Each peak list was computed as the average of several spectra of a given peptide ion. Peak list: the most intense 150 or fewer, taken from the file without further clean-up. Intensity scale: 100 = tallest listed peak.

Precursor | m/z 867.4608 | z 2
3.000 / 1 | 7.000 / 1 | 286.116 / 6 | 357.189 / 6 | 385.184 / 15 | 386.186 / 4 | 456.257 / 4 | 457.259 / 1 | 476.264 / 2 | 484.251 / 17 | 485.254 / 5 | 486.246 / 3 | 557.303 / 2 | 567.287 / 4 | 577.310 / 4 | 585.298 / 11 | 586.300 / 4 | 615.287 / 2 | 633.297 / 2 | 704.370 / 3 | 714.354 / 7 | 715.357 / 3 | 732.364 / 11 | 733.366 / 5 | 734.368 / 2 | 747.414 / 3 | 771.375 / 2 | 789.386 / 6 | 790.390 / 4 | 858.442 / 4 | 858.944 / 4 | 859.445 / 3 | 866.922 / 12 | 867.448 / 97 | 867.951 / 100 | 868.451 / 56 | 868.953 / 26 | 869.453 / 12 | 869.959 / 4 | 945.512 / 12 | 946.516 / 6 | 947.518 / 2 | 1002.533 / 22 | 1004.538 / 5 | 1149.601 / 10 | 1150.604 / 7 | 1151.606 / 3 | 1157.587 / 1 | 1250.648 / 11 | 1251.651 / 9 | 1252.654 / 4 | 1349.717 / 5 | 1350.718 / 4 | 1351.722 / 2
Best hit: PGMVVTFGPTGLTTEVK - 99%
Formula: C78H128N18O24S | Intensity explained: 93% | Taxon: Zea mays
Marked peaks:
  286.12 b3
  357.19 a4
  385.18 b4
  386.19 b4 13C
  456.26 a5
  457.26 a5 13C
  476.26 y4
  484.25 b5
  485.25 b5 13C
  557.30 a6
  567.29 b6-H2O
  577.31 y5
  585.30 b6
  586.30 b6 13C
  704.37 a7
  714.35 b7-H2O
  715.36 b7-H2O 13C
  732.36 b7
  733.37 b7 13C
  734.37 b7 13C2
  747.41 y7
  771.38 b8-H2O
  789.39 b8
  790.39 b8 13C
  858.44 parent-H2O++
  858.94 parent-H2O++ 13C
  859.45 parent-H2O++ 13C2
  867.45 parent++
  867.95 parent++ 13C
  868.45 parent++ 13C2
  868.95 parent++ 13C3
  945.51 y9
  946.52 y9 13C
  947.52 y9 13C2
  1002.53 y10
  1149.60 y11
  1150.60 y11 13C
  1151.61 y11 13C2
  1157.59 b12
  1250.65 y12
  1251.65 y12 13C
  1252.65 y12 13C2
  1349.72 y13
  1350.72 y13 13C
  1351.72 y13 13C2

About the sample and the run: The sample analysed here came from Zea mays. Precursors were fragmented using CID.